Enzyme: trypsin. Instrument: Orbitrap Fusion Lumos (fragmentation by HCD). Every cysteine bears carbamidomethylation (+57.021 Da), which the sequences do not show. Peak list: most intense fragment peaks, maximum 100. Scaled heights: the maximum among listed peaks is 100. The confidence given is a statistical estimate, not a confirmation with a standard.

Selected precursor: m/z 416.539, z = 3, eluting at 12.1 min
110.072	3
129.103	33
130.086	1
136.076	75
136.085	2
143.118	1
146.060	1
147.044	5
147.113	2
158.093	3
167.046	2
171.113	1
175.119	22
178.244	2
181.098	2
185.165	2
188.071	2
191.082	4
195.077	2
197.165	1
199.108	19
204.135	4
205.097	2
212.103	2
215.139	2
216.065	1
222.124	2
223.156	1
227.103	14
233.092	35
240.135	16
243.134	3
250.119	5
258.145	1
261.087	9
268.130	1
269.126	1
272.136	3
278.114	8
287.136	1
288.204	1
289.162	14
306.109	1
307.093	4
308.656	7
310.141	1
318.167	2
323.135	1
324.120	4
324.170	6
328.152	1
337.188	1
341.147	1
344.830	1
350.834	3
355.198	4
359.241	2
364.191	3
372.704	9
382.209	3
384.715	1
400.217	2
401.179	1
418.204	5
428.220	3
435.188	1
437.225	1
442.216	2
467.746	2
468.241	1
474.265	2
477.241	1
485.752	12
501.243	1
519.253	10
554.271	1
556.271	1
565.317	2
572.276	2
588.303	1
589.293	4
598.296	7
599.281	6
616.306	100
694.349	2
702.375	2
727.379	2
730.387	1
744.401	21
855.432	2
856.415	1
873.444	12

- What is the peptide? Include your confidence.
  1. YNPEKPTENR [confident]

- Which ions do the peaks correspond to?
  136.076: Imm-Y, 158.093: y1-NH3, 171.113: int(PT-CO), 175.119: y1, 181.098: int(PT-H2O), 199.108: int(PT), 212.103: int(NP), 227.103: int(PE), 240.135: int(EK-H2O), 250.119: a2, 258.145: int(EK), 261.087: b2-NH3, 272.136: y2-NH3, 278.114: b2, 289.162: y2, 308.656: y5++, 310.141: int(PTE-H2O), 323.135: int(NPE-H2O), 324.170: y8+++, 328.152: int(PTE), 337.188: int(PEK-H2O), 341.147: int(NPE), 355.198: int(PEK), 364.191: y6-NH3++, 372.704: y6++, 401.179: y3-NH3, 418.204: y3, 428.220: y7-H2O++, 437.225: y7++, 477.241: y8-NH3++, 485.752: y8++, 501.243: y4-H2O, 519.253: y4, 598.296: y5-H2O, 599.281: y5-NH3, 616.306: y5, 727.379: y6-NH3, 744.401: y6, 855.432: y7-H2O, 856.415: y7-NH3, 873.444: y7
Likely interfering peptide: KIDDIAR, charge 2, m/z 415.74; its peaks: 359.241: y3, 474.265: y4, 589.293: y5, 702.375: y6